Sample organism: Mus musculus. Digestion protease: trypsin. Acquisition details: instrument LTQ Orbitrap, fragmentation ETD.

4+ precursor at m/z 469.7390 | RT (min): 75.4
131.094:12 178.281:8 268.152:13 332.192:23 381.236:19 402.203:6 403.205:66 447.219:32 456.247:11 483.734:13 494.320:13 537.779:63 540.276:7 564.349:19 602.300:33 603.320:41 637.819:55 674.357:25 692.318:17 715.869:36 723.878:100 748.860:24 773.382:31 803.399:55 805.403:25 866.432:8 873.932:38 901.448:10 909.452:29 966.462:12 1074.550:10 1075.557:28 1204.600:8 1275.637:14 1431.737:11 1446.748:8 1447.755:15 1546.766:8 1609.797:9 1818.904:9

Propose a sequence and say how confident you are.
QVSDRAEYLGSC[+57.0215]LLHK
Confidence: firm

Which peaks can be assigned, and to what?
- 131.094: z1+
- 268.152: z2+
- 332.192: c3+
- 381.236: z3+
- 402.203: c7++
- 447.219: c4+
- 456.247: z8++
- 483.734: c8++
- 494.320: z4+
- 537.779: z9++
- 540.276: c9++
- 602.300: z10++
- 603.320: c5+
- 637.819: z11++
- 674.357: c6+
- 692.318: c12++
- 715.869: z12++
- 748.860: c13++
- 773.382: z13++
- 803.399: c7+
- 805.403: c14++
- 866.432: z15++
- 873.932: c15++
- 966.462: c8+
- 1074.550: z9+
- 1075.557: z9+H+
- 1204.600: z10+H+
- 1275.637: z11+H+
- 1431.737: z12+H+
- 1446.748: y12+
- 1546.766: z13+H+
- 1609.797: c14+